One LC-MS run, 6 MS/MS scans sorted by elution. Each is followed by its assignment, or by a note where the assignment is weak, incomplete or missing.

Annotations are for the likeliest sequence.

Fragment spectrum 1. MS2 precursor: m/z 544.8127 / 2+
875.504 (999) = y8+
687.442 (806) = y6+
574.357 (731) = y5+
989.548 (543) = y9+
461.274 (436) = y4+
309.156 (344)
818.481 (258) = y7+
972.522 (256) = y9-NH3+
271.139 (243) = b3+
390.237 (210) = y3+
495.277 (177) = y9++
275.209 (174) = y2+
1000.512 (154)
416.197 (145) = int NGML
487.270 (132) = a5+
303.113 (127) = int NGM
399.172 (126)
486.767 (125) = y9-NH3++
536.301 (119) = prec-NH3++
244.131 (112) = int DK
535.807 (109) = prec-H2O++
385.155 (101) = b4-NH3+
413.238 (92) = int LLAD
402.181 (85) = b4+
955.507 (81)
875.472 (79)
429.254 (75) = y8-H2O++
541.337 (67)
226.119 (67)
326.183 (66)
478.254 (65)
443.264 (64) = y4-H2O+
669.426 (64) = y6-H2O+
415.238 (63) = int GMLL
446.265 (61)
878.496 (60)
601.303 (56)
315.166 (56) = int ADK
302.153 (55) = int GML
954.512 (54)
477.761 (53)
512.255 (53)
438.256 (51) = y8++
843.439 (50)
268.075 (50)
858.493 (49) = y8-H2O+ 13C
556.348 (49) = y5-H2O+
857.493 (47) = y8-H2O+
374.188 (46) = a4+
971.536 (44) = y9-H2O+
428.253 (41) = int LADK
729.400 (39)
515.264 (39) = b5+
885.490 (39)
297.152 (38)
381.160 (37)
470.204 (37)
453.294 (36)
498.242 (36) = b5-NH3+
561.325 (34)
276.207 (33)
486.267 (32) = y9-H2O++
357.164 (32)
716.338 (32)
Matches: {"VNGMLLADKK": 0.99}

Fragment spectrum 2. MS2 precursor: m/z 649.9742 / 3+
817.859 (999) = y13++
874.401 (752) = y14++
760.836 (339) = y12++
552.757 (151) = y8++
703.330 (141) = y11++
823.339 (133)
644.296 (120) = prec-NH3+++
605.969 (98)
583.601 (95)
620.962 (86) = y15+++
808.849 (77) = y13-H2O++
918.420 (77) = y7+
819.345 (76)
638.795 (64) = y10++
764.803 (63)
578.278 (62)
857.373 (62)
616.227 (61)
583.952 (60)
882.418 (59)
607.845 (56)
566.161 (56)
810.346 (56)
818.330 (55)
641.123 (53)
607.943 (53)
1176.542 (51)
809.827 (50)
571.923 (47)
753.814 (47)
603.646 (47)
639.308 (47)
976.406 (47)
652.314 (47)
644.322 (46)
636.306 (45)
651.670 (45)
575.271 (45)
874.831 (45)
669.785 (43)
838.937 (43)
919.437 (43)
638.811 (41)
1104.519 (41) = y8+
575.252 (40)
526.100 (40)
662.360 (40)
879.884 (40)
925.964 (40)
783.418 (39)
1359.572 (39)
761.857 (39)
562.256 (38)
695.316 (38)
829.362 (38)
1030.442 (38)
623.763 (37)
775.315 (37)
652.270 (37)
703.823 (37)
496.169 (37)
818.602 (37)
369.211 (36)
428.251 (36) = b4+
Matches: {"SLINDETAWNDRQEEK": 0.90}

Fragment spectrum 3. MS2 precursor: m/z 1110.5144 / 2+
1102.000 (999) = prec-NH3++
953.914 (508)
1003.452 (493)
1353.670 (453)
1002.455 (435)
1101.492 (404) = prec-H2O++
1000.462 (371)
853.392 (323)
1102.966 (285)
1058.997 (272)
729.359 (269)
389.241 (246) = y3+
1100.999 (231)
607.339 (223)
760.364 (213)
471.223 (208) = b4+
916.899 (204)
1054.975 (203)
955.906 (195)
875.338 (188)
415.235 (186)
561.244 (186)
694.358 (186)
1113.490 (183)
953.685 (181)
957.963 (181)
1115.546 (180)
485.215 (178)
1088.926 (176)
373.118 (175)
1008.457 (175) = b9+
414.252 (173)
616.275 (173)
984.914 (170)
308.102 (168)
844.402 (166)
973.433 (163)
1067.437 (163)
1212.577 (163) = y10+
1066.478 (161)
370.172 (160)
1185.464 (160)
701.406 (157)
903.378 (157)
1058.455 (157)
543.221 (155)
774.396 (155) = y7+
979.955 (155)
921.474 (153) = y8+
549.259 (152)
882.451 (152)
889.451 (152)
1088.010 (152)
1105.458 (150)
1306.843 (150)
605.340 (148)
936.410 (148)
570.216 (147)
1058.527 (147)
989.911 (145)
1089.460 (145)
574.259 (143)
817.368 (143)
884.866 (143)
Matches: {"LNQDADHDVQYFANEALEK": 0.90}

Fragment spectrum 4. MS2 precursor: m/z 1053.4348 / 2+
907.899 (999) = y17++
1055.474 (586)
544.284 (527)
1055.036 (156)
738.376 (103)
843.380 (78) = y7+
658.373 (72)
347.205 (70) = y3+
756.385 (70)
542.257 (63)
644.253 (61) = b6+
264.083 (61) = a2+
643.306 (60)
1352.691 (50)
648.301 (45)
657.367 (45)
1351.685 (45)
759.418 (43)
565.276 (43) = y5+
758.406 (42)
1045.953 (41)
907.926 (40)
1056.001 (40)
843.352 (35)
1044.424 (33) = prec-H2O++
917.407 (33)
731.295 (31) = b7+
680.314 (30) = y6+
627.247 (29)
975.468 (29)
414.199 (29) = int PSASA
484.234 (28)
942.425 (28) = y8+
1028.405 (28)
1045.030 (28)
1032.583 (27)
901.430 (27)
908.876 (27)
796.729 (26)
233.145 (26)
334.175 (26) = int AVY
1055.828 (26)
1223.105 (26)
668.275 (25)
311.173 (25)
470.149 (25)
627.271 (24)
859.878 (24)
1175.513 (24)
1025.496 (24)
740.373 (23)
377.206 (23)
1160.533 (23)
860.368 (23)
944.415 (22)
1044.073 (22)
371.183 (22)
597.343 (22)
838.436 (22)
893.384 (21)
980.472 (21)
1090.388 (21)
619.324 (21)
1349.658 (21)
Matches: {"C[Carbamidomethyl]MPPSASAMC[Carbamidomethyl]AVYDSMATR": 0.90}

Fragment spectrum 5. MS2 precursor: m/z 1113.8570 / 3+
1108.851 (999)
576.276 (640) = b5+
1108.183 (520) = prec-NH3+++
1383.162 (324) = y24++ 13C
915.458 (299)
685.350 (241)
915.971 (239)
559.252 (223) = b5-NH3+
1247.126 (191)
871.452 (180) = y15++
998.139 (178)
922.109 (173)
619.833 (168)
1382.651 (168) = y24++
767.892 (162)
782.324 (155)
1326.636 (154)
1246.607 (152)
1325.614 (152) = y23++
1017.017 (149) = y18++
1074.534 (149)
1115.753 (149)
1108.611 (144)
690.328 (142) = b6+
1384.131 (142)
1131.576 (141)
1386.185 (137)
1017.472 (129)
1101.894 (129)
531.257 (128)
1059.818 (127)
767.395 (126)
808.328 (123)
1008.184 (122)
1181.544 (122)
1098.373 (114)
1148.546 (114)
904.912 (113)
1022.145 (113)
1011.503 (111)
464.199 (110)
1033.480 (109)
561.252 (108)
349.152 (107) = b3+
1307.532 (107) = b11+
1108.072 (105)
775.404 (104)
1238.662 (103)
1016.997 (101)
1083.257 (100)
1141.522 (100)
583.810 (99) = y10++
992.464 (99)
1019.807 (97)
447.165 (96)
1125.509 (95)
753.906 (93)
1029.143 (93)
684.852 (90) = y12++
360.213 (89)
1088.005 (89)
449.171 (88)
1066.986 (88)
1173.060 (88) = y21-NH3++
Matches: {"YNANINC[Carbamidomethyl]QSQNGFSPLYMAAQENHLEVVK": 0.45, "YNANINC[Carbamidomethyl]QSQNGFSPLYMAAQENHIEVVK": 0.45}

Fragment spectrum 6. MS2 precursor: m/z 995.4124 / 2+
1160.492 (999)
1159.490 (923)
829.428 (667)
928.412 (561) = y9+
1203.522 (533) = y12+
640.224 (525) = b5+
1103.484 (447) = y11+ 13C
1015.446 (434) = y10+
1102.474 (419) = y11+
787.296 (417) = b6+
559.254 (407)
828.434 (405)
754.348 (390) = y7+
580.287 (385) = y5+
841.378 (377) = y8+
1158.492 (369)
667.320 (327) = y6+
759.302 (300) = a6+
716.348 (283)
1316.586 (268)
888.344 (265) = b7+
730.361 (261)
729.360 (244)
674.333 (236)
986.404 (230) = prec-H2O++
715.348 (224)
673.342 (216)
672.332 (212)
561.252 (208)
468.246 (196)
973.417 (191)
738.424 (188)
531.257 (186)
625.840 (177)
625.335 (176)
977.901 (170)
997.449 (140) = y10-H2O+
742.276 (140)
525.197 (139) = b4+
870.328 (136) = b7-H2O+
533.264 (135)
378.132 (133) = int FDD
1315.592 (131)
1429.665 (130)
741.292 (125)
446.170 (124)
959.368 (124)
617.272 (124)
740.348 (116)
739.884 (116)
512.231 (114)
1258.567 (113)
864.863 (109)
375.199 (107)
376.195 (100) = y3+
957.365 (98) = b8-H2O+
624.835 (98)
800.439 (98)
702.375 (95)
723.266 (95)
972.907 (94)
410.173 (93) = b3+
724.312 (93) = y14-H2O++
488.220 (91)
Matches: {"DFFDDFTSSSSSSGFNSR": 0.99}

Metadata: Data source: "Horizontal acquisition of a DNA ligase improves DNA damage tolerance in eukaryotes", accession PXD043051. The sample was sourced from Adineta vaga. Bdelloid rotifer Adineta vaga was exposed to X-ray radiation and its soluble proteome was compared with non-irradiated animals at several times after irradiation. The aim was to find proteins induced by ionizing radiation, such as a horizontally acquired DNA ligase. The protease used was trypsin. MS instrument: timsTOF Pro.